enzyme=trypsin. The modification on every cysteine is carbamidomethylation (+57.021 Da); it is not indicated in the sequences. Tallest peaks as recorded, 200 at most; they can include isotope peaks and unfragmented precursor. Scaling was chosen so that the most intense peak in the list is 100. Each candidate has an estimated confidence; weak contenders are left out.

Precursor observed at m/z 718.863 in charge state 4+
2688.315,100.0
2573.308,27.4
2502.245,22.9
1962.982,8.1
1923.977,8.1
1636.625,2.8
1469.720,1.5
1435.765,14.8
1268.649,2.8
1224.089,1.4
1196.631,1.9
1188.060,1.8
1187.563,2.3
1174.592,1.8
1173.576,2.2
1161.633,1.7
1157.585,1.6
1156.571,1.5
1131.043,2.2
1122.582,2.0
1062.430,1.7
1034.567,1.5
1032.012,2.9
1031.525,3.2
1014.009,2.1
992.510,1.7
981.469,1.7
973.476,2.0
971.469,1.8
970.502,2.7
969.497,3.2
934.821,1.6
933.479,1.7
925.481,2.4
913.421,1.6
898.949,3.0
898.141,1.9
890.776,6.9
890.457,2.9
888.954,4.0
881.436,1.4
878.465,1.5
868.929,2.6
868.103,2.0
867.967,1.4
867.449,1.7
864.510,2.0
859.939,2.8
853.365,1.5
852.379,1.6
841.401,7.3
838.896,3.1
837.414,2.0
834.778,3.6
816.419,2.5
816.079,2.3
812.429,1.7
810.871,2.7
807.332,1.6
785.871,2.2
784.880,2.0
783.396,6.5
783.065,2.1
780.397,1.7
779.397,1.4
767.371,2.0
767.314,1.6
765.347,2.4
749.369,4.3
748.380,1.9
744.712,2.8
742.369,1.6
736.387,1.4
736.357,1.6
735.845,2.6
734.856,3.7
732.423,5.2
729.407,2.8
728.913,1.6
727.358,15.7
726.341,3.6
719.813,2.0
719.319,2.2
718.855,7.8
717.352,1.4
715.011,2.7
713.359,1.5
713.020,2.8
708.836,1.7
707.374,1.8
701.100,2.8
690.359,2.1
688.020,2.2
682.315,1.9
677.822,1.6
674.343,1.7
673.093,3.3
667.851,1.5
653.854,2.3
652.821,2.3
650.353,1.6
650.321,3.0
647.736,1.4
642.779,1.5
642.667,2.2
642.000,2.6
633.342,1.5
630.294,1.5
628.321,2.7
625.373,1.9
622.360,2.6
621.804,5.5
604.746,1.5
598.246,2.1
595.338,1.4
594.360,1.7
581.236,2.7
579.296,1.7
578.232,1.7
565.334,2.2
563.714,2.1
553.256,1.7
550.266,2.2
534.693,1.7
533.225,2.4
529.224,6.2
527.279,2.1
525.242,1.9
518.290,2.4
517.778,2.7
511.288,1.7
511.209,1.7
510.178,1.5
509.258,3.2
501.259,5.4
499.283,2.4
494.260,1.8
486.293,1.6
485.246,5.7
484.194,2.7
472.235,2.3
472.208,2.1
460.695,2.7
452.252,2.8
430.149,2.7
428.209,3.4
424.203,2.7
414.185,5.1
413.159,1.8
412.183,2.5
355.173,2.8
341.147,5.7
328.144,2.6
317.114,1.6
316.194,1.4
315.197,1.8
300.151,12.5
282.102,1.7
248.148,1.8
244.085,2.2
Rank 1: AIDAGVDAVHKVEVPESWKNPEADAPK (0.99)
Modifications: none
Matched intensity: 44%
Backbone bonds with an ion: 15 of 26
Fragment matches:
y25+	2688.32
y24+	2573.31
y23+	2502.25
y7+	727.36
b3+	300.15
y17+	1923.98
y8+	841.40
y9++	485.25
y11++	621.80
y5+	501.26
y13++	734.86
y13-NH3++	726.34
b5+	428.21
y9+	969.50
y7-H2O++	355.17
y26++++	701.10
y9+ isotope	970.50
y17+++	642.00
int NPEA	412.18
a6+	499.28
y21++	1173.58
b6+	527.28
b21+++	748.38
y3+	315.20
y12-NH3++	677.82
y6+	630.29